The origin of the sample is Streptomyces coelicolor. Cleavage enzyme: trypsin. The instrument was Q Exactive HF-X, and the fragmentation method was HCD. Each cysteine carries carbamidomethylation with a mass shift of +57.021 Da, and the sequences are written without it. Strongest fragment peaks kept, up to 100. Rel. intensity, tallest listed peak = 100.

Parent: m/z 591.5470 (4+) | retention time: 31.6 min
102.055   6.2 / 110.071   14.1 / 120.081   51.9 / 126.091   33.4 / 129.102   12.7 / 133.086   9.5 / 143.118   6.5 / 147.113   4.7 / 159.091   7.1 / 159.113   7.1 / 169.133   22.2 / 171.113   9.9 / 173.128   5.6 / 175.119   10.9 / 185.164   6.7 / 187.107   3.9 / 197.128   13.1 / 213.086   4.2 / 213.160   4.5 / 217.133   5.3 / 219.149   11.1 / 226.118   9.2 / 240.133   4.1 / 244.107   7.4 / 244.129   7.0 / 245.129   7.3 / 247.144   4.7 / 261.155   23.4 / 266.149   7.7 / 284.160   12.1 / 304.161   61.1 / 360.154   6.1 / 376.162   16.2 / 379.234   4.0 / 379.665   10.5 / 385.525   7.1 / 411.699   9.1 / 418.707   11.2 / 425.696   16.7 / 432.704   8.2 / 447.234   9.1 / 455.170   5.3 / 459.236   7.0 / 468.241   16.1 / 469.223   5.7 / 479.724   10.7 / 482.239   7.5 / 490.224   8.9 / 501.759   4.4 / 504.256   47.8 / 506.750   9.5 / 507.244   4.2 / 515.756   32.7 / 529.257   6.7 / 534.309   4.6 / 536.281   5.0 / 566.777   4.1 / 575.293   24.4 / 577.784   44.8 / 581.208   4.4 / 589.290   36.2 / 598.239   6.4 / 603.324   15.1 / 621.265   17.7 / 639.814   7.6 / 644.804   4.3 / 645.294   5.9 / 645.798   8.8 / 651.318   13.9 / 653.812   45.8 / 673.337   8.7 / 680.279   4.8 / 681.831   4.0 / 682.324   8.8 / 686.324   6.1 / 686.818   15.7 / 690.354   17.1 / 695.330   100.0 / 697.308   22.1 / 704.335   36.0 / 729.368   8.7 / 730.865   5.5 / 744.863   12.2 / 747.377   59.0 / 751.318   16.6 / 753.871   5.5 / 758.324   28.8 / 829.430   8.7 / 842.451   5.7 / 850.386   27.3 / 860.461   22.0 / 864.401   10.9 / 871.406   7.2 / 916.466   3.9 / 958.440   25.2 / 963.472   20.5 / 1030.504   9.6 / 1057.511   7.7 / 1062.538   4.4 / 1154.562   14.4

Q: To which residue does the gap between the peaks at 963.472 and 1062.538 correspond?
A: Observed 99.066, residue mass 99.068, matched to valine (V).

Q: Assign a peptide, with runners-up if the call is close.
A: VPAHCDK[+42.0106]IVFPVSIHMADER, probability 99%

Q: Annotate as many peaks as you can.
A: 175.119 = y1; 304.161 = y2; 490.224 = y4; 621.265 = y5; 758.324 = y6; 379.665 = y6^2; 871.406 = y7; 958.440 = y8; 479.724 = y8^2; 1057.511 = y9; 529.257 = y9^2; 1154.562 = y10; 577.784 = y10^2; 385.525 = y10^3; 651.318 = y11^2; 842.451 = y14^2; 566.777 = y19^4; 197.128 = b2; 680.279 = b6; 850.386 = b7; 425.696 = b7^2; 963.472 = b8; 482.239 = b8^2; 1062.538 = b9; 1030.504 = b18^2; 169.133 = a2; 266.149 = PVS-H2O internal; 284.160 = PVS internal; 455.170 = HMAD internal; 469.223 = SIHM internal; 751.318 = PAHCDK[+42.0106] internal; 102.055 = imm. E; 110.071 = imm. H; 120.081 = imm. F; 126.091 = imm. K(ac)-NH3; 143.118 = imm. K(ac)